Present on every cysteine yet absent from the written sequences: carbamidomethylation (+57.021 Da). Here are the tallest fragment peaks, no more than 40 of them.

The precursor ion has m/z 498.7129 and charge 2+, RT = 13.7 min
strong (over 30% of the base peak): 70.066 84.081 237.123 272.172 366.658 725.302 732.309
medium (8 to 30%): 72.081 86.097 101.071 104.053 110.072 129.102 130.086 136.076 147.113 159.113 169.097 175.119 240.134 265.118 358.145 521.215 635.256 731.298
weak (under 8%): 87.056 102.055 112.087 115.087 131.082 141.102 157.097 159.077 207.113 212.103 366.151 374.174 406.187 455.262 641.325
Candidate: TYPNDCAR, probability 99%
Modifications: only the fixed ones; Theoretical neutral mass: 995.4131 Da; Matched intensity: 53%; Backbone bonds with an ion: 5 of 7; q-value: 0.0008; Source protein: Kazal domain-containing protein (EHO51_10900, A0A3G8M5F4); Location: 89-96; Order not fixed by the main ion series: T1-Y2, C6-A7
Peak identities: 70.066 imm(P), 87.056 imm(N), 112.087 imm(R-NH3), 136.076 imm(Y), 175.119 y1, 212.103 internal PN, 237.123 a2, 265.118 b2, 358.145 y6-NH3^2+, 366.658 y6^2+, 406.187 y3, 521.215 y4, 635.256 y5, 732.309 y6

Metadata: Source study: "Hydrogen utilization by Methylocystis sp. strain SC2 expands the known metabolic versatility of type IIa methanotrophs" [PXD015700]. organism=Methylocystis hydrogenophila. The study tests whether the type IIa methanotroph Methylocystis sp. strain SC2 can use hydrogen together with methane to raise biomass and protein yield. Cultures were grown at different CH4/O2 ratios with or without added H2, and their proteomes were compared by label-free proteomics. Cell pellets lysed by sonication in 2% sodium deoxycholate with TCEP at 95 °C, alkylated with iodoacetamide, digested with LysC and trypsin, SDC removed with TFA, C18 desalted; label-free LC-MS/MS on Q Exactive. Sample conditions: strain: SC2; material: cells. Proteins were proteolysed with trypsin. Acquisition was done on Q Exactive.